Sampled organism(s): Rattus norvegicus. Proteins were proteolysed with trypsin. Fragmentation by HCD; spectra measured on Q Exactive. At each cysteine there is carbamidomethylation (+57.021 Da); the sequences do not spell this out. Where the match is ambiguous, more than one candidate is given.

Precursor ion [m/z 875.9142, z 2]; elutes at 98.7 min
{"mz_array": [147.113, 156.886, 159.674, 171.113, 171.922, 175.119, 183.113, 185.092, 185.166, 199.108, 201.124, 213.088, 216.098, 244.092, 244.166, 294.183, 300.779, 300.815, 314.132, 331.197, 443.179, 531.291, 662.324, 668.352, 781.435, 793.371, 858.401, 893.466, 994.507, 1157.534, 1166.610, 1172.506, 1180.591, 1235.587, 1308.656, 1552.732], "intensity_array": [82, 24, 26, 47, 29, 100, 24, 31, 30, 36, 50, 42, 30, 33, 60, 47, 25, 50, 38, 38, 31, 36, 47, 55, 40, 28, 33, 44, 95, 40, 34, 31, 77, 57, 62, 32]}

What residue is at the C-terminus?
Lysine, written K.

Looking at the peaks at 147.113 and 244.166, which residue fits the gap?
Spacing 97.053 -> proline (P), residue mass 97.053.

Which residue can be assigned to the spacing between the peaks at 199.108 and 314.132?
Delta = 115.024; match: aspartate (D) (residue mass 115.027).

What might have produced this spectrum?
TPDEGAWTSVYAAASPK
Confidence in the match: confident, 99%
Alternatives: nothing close

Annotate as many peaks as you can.
147.113: y1; 171.113: a2; 185.092: SP internal; 199.108: b2; 213.088: PD internal; 244.166: y2; 314.132: b3; 331.197: y3; 443.179: b4; 893.466: y9; 994.507: y10; 1180.591: y11; 1308.656: y13; 1552.732: y15

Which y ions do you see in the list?
y1, y2, y3, y9, y10, y11, y13 and y15.

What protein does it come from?
Polyprenol dehydrogenase (Dhrsx, A0A8J8YGQ6), residues 268 to 284.

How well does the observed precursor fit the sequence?
Expected m/z 875.9178; deviation -4.1 ppm.

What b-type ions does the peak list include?
b2, b3 and b4.